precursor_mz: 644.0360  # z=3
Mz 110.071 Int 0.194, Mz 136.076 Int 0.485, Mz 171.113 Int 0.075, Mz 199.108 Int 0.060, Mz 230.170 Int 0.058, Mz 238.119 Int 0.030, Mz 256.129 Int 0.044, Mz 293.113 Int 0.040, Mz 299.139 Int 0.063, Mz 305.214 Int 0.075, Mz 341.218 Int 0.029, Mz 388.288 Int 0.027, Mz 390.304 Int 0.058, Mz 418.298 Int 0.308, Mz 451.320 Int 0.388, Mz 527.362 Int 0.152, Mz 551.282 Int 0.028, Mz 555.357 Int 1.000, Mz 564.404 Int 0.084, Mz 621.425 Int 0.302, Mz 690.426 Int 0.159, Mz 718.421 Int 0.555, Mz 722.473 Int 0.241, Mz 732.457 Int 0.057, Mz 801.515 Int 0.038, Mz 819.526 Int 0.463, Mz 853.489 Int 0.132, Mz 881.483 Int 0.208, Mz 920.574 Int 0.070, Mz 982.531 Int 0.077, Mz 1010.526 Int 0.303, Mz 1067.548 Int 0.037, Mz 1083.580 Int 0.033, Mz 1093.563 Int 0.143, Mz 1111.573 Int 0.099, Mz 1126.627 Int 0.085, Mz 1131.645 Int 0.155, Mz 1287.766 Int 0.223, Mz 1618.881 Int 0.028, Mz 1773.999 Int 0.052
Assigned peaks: 451.320 is y1, 564.404 is y2, 621.425 is y3, 722.473 is y4, 819.526 is y5, 920.574 is y6, 418.298 is b1, 555.357 is b2, 718.421 is b3, 881.483 is b4, 1010.526 is b5, 1111.573 is b6, 801.515 is y5-H2O, 1093.563 is b6-H2O, 390.304 is a1, 527.362 is a2, 690.426 is a3, 853.489 is a4, 982.531 is a5, 1083.580 is a6, 171.113 is GI internal, 199.108 is TP internal, 238.119 is PTG-H2O internal, 256.129 is PTG internal, 293.113 is YE internal, 110.071 is H immonium, 136.076 is Y immonium, 305.214 is tag ion
Top candidate: (+304.21)-LHYYETPTGIK(+304.21), near certain
PTMs: a TMTpro tag on the N-terminus and a TMTpro tag on K11
Calculated monoisotopic mass: 1929.0857 Da
Cleavages seen: 10 of 10
Species: Rattus norvegicus

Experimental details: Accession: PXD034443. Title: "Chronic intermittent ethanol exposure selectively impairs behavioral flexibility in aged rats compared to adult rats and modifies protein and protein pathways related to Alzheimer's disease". Sample: Rattus norvegicus. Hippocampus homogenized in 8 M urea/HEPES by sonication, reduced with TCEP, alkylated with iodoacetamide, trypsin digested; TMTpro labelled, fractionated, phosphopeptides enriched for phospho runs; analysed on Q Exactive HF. Sample conditions: material: hippocampus; time: young adult (8 weeks old at start); tmt mix: ethanol gavage and water gavage rats; fraction: 9. Proteolytic enzyme: trypsin. Which instrument? Q Exactive HF.